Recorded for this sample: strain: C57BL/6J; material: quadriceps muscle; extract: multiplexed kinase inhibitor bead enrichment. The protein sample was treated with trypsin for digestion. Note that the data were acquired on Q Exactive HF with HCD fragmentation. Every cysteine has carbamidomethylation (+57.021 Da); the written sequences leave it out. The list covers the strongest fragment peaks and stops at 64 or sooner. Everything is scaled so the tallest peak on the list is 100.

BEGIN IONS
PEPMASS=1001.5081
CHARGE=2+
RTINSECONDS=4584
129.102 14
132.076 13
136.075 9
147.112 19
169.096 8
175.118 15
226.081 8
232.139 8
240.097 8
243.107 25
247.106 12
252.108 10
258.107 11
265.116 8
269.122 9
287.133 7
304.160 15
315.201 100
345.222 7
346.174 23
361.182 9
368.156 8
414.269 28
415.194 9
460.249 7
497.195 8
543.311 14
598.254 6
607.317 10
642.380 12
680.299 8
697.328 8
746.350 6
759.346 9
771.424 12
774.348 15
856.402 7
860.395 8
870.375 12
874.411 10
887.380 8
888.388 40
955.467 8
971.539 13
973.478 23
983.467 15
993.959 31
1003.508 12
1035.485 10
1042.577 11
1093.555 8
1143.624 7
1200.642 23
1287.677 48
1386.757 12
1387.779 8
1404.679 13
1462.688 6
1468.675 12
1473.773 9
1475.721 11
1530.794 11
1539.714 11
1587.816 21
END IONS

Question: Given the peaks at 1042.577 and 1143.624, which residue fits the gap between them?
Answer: Difference 101.047, in line with threonine (T) (residue mass 101.048).

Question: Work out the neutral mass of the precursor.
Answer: 2001.002 Da, from (m/z − 1.00728) × 2.

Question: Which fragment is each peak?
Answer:
129.102 → y1-H2O
147.112 → y1
169.096 → PA internal
243.107 → NQ internal
269.122 → b3-H2O
287.133 → b3
315.201 → y3
414.269 → y4
415.194 → b4
543.311 → y5
598.254 → b7-H2O
642.380 → y6
697.328 → b8-H2O
771.424 → y7
971.539 → y9
1042.577 → y10
1143.624 → y11
1200.642 → y12
1287.677 → y13
1473.773 → y15
1530.794 → y16
1587.816 → y17

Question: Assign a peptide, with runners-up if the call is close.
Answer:
- ATNQGGSVSGTASLEVEVPAK (prob. 0.99)

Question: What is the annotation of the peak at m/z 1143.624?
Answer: m/z 1143.624 is labelled y11, which refers to the last 11 residues (TASLEVEVPAK), charge 1+.